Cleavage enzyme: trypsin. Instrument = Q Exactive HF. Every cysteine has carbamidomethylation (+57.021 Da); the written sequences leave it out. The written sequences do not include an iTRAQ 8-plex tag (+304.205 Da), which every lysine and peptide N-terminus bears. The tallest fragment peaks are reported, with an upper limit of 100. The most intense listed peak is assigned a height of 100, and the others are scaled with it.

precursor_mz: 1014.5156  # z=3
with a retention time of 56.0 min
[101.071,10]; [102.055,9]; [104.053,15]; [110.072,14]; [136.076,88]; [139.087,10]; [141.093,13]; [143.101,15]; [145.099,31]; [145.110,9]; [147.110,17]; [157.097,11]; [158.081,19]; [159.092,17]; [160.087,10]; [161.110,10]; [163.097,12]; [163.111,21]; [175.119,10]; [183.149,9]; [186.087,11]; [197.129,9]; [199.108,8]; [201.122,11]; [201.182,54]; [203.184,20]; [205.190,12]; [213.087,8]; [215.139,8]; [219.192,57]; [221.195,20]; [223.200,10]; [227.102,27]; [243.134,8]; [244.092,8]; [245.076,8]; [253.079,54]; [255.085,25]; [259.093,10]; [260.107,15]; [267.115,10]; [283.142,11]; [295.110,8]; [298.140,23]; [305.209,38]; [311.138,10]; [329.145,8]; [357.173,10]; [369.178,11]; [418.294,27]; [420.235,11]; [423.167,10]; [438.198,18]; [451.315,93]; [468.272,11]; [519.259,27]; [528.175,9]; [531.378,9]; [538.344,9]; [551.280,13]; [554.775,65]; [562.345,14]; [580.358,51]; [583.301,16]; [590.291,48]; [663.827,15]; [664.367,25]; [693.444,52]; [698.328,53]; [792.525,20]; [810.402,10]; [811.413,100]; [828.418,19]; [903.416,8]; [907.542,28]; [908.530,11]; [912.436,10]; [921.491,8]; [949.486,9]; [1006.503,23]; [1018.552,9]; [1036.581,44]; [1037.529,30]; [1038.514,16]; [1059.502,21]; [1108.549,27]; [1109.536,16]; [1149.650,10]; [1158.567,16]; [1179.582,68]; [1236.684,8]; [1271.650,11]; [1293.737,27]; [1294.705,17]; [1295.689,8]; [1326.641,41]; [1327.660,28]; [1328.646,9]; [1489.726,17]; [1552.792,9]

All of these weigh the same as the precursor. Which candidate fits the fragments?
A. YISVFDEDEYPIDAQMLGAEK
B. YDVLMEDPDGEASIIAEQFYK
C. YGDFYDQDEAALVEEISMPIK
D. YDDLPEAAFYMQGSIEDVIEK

Result: D, YDDLPEAAFYMQGSIEDVIEK. b and y ions matched to peaks: 3 for A, 4 for B, 2 for C and 19 for D.

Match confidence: near certain, 99%
Marked peaks:
811.413 → b4+
451.315 → y1+
136.076 → Imm-Y
1179.582 → b8+
698.328 → b3+
693.444 → y3+
580.358 → y2+
1036.581 → y6+
1326.641 → b9+
1037.529 → b6+
907.542 → y5+
1293.737 → y9+
1108.549 → b7+
298.140 → internal-PEA
792.525 → y4+
1489.726 → b10+
583.301 → b2+
104.053 → Imm-M
562.345 → y2-H2O+
468.272 → b1+
369.178 → internal-PEAA
1149.650 → y7+
101.071 → Imm-Q
423.167 → internal-YMQ
102.055 → Imm-E
1552.792 → y11+
1236.684 → y8+